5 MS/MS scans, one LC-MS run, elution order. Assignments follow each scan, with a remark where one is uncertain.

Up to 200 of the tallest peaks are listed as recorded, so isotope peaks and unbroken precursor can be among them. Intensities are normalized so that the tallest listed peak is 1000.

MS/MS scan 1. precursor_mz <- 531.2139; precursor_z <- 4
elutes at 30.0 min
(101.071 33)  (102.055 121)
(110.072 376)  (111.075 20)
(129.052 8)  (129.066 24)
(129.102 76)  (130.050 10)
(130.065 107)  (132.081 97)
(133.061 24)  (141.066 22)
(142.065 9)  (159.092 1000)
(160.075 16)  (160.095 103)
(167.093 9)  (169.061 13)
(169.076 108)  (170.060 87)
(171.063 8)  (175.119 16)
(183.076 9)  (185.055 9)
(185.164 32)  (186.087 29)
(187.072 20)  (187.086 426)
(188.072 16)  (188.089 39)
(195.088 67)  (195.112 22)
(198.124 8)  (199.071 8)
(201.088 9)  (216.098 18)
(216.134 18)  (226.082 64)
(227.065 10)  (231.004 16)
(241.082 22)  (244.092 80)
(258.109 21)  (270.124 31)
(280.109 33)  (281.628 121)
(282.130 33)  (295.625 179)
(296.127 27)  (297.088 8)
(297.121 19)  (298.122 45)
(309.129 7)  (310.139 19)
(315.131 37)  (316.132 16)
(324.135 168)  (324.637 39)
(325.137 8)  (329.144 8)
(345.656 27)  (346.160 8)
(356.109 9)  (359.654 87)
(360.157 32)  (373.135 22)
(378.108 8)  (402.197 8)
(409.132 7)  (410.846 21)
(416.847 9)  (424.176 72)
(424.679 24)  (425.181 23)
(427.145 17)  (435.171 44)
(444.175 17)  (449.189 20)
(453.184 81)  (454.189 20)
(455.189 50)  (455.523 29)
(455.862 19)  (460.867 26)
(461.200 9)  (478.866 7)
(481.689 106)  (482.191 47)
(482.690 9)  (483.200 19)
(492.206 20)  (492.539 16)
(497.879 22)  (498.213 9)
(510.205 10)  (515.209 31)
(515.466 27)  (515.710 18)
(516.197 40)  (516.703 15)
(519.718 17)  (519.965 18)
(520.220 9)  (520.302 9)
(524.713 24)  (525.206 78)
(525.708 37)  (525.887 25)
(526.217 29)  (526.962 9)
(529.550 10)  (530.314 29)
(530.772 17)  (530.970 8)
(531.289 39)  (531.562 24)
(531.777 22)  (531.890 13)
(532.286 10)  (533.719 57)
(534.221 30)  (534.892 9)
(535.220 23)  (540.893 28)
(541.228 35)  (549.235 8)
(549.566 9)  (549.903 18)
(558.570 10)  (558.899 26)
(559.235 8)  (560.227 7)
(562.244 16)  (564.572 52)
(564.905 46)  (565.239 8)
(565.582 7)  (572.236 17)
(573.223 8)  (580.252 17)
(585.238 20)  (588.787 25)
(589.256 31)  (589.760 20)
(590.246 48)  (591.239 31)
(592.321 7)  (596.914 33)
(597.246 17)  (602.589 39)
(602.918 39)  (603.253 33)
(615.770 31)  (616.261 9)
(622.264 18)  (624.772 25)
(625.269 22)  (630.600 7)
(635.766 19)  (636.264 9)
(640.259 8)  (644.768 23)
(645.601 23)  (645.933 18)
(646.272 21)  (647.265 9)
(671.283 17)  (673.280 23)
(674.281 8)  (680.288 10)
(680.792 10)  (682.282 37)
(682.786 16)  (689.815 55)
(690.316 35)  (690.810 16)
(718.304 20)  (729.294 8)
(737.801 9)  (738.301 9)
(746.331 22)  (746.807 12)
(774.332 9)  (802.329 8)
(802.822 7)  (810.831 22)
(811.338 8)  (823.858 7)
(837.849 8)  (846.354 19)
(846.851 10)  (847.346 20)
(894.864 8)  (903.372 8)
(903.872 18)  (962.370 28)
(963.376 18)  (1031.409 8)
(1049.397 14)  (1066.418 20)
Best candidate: unidentified

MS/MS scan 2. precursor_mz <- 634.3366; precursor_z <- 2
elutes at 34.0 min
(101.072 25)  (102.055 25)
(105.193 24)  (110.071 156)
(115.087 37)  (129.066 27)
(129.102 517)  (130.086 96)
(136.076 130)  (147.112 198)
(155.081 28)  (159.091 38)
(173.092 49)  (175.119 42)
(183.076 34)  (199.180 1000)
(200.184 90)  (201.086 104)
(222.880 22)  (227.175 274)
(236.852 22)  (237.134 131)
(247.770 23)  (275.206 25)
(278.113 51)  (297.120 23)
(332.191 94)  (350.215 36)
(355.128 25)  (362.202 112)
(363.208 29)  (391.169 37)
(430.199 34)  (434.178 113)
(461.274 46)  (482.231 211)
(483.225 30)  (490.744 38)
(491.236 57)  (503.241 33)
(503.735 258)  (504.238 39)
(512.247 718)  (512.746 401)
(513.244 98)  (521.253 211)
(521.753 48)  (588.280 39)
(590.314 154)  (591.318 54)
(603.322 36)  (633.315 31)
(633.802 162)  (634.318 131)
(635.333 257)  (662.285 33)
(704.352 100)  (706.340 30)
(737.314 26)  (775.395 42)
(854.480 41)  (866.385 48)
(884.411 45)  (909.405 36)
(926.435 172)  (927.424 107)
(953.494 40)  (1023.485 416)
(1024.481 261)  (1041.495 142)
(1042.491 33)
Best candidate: none found

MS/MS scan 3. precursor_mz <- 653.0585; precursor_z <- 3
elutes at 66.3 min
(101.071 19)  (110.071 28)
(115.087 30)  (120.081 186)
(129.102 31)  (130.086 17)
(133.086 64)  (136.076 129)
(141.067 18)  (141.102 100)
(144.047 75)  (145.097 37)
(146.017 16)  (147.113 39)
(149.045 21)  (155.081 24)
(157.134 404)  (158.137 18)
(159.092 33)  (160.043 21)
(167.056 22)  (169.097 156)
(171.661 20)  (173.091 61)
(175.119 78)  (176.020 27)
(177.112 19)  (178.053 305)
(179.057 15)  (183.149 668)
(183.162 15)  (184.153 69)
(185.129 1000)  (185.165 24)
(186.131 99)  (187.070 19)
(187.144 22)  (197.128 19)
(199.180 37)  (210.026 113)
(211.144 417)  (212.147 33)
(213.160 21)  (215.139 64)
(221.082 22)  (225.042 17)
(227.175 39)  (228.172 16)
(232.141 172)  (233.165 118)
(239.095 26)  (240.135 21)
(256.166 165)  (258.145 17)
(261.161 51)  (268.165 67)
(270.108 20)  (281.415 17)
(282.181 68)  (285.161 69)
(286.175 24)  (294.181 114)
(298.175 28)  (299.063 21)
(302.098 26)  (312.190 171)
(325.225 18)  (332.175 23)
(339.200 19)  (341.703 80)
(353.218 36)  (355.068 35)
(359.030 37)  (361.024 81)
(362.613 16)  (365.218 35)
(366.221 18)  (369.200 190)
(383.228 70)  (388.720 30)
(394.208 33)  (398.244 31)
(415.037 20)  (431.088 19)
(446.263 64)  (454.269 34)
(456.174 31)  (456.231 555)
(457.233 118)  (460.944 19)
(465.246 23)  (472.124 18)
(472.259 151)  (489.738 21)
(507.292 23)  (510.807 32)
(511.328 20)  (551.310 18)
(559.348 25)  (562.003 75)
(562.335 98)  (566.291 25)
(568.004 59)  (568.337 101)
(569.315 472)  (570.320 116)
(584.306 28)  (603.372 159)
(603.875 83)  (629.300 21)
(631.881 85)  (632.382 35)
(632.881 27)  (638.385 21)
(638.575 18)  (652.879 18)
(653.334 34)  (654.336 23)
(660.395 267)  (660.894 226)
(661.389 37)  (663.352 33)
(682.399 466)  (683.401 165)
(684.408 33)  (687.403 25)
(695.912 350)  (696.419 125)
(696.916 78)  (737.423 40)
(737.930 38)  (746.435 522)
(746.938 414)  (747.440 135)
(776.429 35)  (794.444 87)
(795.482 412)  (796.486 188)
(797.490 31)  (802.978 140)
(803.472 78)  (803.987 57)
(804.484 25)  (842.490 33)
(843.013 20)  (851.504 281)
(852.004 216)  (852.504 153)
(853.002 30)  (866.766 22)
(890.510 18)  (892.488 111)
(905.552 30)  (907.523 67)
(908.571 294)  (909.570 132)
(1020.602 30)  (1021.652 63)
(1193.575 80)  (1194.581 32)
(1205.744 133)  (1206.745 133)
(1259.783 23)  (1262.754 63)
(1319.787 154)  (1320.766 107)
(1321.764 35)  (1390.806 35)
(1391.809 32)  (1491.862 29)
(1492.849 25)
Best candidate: no reliable match

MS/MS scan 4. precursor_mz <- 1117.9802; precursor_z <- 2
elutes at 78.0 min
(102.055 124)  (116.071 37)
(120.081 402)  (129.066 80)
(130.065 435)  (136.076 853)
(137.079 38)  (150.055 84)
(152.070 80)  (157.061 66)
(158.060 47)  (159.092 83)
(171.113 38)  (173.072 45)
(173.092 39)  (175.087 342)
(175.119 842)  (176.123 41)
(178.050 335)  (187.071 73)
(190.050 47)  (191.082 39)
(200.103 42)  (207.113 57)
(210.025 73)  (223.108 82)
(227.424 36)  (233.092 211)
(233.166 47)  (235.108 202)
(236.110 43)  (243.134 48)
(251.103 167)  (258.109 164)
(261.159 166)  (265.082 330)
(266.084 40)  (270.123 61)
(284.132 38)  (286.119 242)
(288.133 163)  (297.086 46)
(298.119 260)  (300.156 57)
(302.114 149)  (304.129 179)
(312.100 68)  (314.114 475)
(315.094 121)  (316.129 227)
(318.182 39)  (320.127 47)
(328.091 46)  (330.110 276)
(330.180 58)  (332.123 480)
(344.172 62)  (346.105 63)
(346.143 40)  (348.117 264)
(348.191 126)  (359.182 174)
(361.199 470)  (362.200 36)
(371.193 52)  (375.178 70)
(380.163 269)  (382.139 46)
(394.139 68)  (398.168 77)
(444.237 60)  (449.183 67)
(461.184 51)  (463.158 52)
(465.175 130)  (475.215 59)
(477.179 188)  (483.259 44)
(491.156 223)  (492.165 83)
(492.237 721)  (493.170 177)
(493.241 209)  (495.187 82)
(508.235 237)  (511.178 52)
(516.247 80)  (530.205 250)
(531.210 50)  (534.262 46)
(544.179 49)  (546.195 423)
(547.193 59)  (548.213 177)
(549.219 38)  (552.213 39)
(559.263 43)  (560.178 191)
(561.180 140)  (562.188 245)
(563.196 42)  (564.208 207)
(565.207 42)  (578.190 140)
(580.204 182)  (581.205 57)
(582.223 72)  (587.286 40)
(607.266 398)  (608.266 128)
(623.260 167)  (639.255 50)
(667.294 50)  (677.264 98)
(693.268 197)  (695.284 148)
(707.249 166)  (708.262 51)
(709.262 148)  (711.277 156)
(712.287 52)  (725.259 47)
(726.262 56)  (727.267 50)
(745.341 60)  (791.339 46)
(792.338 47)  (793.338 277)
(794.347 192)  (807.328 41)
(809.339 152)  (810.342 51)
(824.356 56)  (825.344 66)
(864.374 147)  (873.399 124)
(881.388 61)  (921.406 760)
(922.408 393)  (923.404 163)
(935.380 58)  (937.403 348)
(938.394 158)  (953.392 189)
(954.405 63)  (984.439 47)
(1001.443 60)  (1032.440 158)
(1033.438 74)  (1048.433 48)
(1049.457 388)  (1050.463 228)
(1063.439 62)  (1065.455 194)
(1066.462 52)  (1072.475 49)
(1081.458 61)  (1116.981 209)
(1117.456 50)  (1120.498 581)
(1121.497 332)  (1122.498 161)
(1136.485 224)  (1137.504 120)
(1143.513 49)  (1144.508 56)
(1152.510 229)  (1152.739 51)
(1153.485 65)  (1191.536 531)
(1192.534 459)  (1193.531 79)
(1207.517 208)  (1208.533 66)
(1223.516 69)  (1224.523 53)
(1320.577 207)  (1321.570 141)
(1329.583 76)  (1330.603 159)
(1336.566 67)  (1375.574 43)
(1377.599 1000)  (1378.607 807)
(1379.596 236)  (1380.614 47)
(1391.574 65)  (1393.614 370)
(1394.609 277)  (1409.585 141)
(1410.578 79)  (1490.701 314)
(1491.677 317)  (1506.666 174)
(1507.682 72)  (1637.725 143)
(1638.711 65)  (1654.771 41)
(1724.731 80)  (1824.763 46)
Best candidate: no reliable match

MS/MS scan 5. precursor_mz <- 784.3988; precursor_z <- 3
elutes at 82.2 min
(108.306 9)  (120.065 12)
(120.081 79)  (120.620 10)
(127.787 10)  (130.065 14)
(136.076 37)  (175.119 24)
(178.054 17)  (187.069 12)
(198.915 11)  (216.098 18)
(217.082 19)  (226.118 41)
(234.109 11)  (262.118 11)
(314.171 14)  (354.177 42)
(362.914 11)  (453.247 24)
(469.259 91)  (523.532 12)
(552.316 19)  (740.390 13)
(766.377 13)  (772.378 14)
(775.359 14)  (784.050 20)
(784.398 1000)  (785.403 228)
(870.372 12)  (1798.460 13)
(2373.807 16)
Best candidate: unidentified

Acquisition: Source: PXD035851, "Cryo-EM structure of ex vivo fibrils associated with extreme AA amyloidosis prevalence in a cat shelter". The origin of the sample is Felis catus. The proteins had been digested by trypsin. Spectra were acquired by HCD fragmentation; the instrument was Q Exactive.